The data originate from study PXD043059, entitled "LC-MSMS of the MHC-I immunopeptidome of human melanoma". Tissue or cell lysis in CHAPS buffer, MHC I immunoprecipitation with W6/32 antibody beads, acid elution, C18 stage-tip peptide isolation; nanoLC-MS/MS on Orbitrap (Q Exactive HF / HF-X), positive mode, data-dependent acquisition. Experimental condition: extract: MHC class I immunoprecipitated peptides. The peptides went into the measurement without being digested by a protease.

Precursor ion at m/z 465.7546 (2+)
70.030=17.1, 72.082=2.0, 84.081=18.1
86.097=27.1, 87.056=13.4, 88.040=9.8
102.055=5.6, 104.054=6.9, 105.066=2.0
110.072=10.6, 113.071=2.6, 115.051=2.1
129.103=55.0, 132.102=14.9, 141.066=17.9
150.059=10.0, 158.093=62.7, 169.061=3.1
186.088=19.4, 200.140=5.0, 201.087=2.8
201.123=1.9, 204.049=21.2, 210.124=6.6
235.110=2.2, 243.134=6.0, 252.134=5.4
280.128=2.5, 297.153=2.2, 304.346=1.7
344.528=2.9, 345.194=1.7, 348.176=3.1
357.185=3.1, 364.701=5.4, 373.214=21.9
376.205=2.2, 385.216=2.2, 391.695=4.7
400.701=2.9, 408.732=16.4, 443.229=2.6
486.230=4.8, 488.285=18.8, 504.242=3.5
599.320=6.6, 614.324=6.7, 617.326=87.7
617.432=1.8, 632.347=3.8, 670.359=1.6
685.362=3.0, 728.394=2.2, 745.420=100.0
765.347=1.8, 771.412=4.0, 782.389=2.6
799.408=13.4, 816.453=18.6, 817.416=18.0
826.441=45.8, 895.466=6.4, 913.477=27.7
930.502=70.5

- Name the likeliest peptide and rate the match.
  NAKERAEL
Match confidence: 99%

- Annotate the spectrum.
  {"745.42": "y6+", "617.33": "y5+", "930.50": "prec+", "158.09": "a2+", "86.10": "imm. L/I", "373.21": "y6++", "186.09": "b2+", "488.29": "y4+", "816.45": "y7+", "84.08": "imm. K-NH3", "408.73": "y7++", "132.10": "y1+", "87.06": "a1+", "799.41": "b7+", "599.32": "b5+", "243.13": "y2-H2O+", "102.06": "imm. E", "364.70": "y6-NH3++", "200.14": "internal AK", "486.23": "internal ERAE", "391.70": "b7-NH3++", "771.41": "a7+", "169.06": "b2-NH3+", "201.09": "internal AE", "782.39": "b7-NH3+", "443.23": "b4+", "728.39": "y6-NH3+", "297.15": "b3-NH3+", "670.36": "b6+"}

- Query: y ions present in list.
  y1, y4, y5, y6 and y7.

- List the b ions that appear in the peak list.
  b2, b4, b5, b6 and b7.

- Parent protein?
  Gamma-tubulin complex component 2 (TUBGCP2, Q9BSJ2), residues 101 to 108.

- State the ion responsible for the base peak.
  The annotation at m/z 745.420 is y6+, which stands for the last 6 residues (KERAEL), charge 1+.